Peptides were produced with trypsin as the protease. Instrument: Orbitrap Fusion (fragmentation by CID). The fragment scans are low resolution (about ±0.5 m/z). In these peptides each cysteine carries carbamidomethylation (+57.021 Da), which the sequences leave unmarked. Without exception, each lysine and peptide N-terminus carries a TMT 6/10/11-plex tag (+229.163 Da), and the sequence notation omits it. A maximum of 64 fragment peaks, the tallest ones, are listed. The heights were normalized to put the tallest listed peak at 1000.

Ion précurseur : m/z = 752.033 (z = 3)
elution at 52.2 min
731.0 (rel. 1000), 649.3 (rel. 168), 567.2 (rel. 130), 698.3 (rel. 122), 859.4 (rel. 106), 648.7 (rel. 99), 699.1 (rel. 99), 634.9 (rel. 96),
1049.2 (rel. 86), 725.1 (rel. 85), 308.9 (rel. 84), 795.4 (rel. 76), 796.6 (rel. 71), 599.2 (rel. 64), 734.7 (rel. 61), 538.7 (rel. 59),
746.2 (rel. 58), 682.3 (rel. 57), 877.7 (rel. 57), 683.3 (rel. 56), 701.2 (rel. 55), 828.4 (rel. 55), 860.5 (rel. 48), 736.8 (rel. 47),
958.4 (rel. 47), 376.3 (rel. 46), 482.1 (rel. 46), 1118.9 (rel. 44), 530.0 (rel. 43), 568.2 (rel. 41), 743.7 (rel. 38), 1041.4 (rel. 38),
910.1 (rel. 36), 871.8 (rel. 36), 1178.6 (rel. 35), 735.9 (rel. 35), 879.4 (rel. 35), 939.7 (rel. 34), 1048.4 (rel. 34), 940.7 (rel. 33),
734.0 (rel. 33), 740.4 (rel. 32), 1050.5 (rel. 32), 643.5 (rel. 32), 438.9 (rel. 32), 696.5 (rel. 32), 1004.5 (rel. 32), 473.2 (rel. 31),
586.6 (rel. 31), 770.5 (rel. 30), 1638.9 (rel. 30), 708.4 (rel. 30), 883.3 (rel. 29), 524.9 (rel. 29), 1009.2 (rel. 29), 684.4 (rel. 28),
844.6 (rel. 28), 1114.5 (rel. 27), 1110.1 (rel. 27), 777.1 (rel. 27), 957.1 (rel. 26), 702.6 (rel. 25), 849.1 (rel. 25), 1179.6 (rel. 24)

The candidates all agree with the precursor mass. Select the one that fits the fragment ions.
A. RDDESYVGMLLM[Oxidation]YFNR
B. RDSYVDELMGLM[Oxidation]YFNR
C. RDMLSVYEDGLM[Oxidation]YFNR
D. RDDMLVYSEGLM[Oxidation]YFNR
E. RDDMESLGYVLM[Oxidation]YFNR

Select E (RDDMESLGYVLM[Oxidation]YFNR). Looking at matched b and y ions, we get 9 for A, 9 for B, 7 for C, 12 for D and 16 for E.

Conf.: secure
Labelled peaks:
ion	m/z
y6	859.4
y7	958.4
y9	1178.6
b3++	308.9
b6++	482.1
b7++	538.7
b8++	567.2
b9++	648.7
b10++	698.3
b12++	828.4
b13++	910.1
a2	473.2
y6 iso1	860.5
y9 iso1	1179.6